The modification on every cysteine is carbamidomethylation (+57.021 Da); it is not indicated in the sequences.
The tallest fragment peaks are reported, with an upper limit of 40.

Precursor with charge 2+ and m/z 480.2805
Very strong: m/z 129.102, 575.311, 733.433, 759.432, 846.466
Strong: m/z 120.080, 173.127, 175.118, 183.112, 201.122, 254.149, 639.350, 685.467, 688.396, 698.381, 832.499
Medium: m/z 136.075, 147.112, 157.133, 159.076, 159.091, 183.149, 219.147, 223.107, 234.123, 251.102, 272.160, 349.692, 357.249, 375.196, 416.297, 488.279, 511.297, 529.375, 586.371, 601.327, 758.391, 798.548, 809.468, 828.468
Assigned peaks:
* 175.118 = y1 +R
* 375.196 = y3 +AE
* 488.279 = y4 +L
* 575.311 = y5 +S
* 688.396 = y6 +I
* 759.432 = y7 +A
* 846.466 = y8 +S
* 201.122 = b2 +IS
* 272.160 = b3 +A
* 183.112 = b2-H2O
* 254.149 = b3-H2O
* 173.127 = a2
* 159.076 = internal SA
Suggested sequence: ISAISLAER [very high, 99%]
Modifications: none; Chemical formula: C41H74N12O14; Theoretical neutral mass: 958.5447 Da; Error: +1.8 ppm; Intensity explained: 58%; Cleavages seen: 7 of 8; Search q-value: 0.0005

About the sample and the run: The sample is from Caenorhabditis elegans. Conditions of this sample: material: embryos; treatment: heat stress (26 °C); extract: GFP-Trap immunoprecipitation. Digestion protease: trypsin. MS2 spectra: HCD, acquired on Orbitrap Exploris 480.